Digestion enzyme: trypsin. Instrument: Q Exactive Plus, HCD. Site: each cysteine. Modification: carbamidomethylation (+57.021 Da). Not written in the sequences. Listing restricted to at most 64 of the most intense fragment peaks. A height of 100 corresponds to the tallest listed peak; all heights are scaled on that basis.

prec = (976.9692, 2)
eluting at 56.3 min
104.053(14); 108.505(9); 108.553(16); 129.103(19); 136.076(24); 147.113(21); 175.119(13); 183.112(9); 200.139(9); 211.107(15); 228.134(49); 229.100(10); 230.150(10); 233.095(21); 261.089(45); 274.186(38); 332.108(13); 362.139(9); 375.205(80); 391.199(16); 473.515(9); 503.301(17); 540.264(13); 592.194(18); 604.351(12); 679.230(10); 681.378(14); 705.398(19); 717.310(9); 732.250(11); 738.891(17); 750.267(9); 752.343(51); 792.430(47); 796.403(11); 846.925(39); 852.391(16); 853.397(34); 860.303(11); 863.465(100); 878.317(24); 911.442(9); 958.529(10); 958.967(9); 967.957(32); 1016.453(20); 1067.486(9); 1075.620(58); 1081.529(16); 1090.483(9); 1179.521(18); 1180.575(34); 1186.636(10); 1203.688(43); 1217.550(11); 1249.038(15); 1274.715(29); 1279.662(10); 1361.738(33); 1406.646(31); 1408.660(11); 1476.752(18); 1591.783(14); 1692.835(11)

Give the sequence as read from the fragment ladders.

For precursor m/z 976.9692 and charge 2+: neutral mass 1951.924 Da.

y fragments, read from the C-terminus, starting with one water and one proton (19.018):
y1 147.113: +128.095 = K
y3 375.205: +228.092 = possibly D + L/I, or E + V, or M + P, or N + N
y4 503.301: +128.096 = K
y5 604.351: +101.050 = T
y6 705.398: +101.047 = T
y7 792.430: +87.032 = S
y8 863.465: +71.035 = A
y10 1075.620: +212.155 = possibly L/I + V
y11 1203.688: +128.068 = Q
y12 1274.715: +71.027 = A
y13 1361.738: +87.023 = S
y14 1476.752: +115.014 = D
y15 1591.783: +115.031 = D
y16 1692.835: +101.052 = T
MH+ - last y ion: 260.10 = possibly E + M, or P + Y

In the b series, reading runs from the N-terminus and begins at a proton (1.007):
b2 261.089: +260.082 = possibly E + M
b3 362.139: +101.050 = T
b5 592.194: +230.055 = a gap consistent with D + D
b6 679.230: +87.036 = S
b7 750.267: +71.037 = A
b8 878.317: +128.050 = Q
b10 1090.483: +212.166 = possibly L/I + V

Putting the steps together: [gap 260.082]TDDSAQ[gap 212.166]ASTTK[gap 228.092]K. This is not a full sequence.

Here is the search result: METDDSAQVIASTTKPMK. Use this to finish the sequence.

260.082 Da is ME, whose residues add up to 260.083.
212.166 Da is VI, whose residues add up to 212.152.
228.092 Da is PM, whose residues add up to 228.093.
Total: 1951.923 Da calculated, 1951.924 Da from the precursor.

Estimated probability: 0.99
Fragment ions:
- y8, 863.47
- y3, 375.21
- y10, 1075.62
- internal QV, 228.13
- y7, 792.43
- b2, 261.09
- y11, 1203.69
- y16++, 846.93
- y13, 1361.74
- p-H2O++, 967.96
- y12, 1274.72
- b8, 878.32
- a2, 233.10
- y1, 147.11
- y1-H2O, 129.10
- y6, 705.40
- y14, 1476.75
- b5, 592.19
- y4, 503.30
- y14++, 738.89
- y15, 1591.78
- y13++, 681.38
- M immonium, 104.05
- internal TDD, 332.11
- y5, 604.35
- b7-H2O, 732.25
- y16, 1692.84
- b8-H2O, 860.30
- y15++, 796.40
- internal TK, 230.15
- b6, 679.23
- y11-NH3, 1186.64
- internal PM, 229.10
- y9-H2O, 958.53
- b3, 362.14
- internal QV-CO, 200.14
- y17++, 911.44
- b10, 1090.48
- b7, 750.27